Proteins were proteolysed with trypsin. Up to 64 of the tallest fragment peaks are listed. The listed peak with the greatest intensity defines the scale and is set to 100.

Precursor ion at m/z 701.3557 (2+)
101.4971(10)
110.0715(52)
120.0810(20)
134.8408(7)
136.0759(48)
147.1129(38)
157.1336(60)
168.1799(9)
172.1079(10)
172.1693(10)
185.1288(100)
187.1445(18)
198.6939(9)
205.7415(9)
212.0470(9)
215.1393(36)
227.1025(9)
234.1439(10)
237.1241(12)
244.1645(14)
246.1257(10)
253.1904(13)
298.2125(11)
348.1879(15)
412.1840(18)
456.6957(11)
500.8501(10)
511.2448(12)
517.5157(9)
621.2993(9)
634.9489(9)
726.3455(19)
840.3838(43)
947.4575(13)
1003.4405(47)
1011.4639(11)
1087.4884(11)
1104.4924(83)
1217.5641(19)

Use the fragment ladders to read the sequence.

The precursor has m/z 701.3557 and charge 2+, which gives a neutral mass of 1400.697 Da.

y-ion series, C-terminus onward, starting at 19.018 (water plus a proton):
y1 147.1129: +128.0951 = K
y2 234.1439: +87.0310 = S
y3 348.1879: +114.0440 = N
y4 511.2448: +163.0569 = Y
y6 726.3455: +215.1007 = a gap (could be N + T, or Q + S, in either order)
y7 840.3838: +114.0383 = N
y8 1003.4405: +163.0567 = Y
y9 1104.4924: +101.0519 = T
y10 1217.5641: +113.0717 = L/I
MH+ minus the last y ion: 184.14 = a gap (could be A + L/I, in either order)

b series (read from the N-terminus; start 1.007, a proton):
b2 185.1288: +184.1215 = a gap (could be A + L/I, in either order)
b3 298.2125: +113.0837 = L/I

These singly charged ions give only part of the sequence: [184.1215]LTYN[215.1007]YNSK. L stands for leucine or isoleucine, which have the same mass.

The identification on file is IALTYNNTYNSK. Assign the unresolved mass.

184.1215 Da is IA, whose residues add up to 184.121.
215.1007 Da is NT, whose residues add up to 215.091.
Whole peptide: calculated 1400.694 Da, measured 1400.697.

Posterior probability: 99%
Peak assignments:
147.11: y1
234.14: y2
348.19: y3
511.24: y4
726.35: y6
840.38: y7
1003.44: y8
1104.49: y9
1217.56: y10
185.13: b2
298.21: b3
412.18: y7-NH3++
157.13: a2
187.14: int(LT-CO)
215.14: int(LT)
136.08: Y immonium